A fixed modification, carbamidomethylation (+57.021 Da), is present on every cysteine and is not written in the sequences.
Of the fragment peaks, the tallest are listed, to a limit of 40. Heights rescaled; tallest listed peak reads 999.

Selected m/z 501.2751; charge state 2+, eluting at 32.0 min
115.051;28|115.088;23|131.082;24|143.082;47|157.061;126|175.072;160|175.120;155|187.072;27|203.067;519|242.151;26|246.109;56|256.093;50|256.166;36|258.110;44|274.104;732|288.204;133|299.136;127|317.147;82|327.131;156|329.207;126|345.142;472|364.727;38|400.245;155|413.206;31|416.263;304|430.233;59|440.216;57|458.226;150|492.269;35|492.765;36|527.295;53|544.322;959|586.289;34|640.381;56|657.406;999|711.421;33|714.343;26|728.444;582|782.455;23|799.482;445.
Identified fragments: internal AA-CO at 115.088, internal AA at 143.082, a2 at 175.072, y1 at 175.120, internal DA at 187.072, b2 at 203.067, internal LQ at 242.151, a3 at 246.109, b3-H2O at 256.093, internal AAL at 256.166, internal DAA at 258.110, b3 at 274.104, y2 at 288.204, a4 at 317.147, b4-H2O at 327.131, y5++ at 329.207, b4 at 345.142, y6++ at 364.727, y7++ at 400.245, y3 at 416.263, a5 at 430.233, b5-H2O at 440.216, b5 at 458.226, prec-H2O++ at 492.269, prec-NH3++ at 492.765, y4-NH3 at 527.295, y4 at 544.322, b6 at 586.289, y5-NH3 at 640.381, y5 at 657.406, y6-NH3 at 711.421, b7 at 714.343, y6 at 728.444, y7-NH3 at 782.455, y7 at 799.482
Proposed sequence: SDAALQQLR - 99%
Mods: none | Molecular formula: C41H72N14O15 | Calculated mass: 1000.5302 Da | Share of listed intensity explained: 95% | Protein's organism: Homo sapiens | Neutral mass: 1000.536 Da

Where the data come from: Material from Homo sapiens was analysed. The proteins underwent trypsin digestion. How were the ions fragmented? By HCD.